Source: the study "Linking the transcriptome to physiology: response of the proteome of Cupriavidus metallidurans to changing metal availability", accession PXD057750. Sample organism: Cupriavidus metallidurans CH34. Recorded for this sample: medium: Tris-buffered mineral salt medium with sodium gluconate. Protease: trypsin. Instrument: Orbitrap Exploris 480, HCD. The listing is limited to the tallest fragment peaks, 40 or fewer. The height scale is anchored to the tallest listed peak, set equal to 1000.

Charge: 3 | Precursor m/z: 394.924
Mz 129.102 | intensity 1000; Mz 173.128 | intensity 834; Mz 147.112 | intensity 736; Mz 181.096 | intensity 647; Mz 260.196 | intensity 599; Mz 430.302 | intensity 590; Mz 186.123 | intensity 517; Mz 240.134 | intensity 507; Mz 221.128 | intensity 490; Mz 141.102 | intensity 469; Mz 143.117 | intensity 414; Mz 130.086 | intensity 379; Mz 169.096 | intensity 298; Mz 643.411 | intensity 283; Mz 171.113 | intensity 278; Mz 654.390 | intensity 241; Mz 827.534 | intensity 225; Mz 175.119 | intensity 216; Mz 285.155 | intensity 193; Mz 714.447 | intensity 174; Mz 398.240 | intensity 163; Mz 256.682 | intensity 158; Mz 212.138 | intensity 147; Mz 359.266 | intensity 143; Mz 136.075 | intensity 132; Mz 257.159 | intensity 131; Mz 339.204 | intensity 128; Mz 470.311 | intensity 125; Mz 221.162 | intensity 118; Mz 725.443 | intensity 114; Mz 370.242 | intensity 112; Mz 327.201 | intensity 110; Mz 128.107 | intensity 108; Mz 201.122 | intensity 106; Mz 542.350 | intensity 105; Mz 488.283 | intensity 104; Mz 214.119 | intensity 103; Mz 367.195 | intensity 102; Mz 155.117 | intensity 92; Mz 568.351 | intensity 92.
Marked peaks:
y(1) 147.11
y(2) 260.20
y(3) 359.27
y(4) 430.30
y(7) 643.41
y(8) 714.45
y(9) 827.53
y(11)++ 542.35
b(2) 171.11
b(7) 654.39
y(1)-H2O 129.10
y(1)-NH3 130.09
b(3)-NH3 339.20
a(2) 143.12
internal GGV 214.12
internal AGGV 285.16
internal GVAV 327.20
internal AK[Carbamidomethyl]L 370.24
Suggested sequence: VAK[Carbamidomethyl]LAGGVAVIK (fairly confident)
Intensity explained: 51%; Cleavages seen: 10 of 11; From protein: Chaperonin GroEL (groEL, Q1LQS4); Residues: 369-380; Organism: Cupriavidus metallidurans; Precursor neutral mass: 1181.750 Da; Order not fixed by the main ion series: none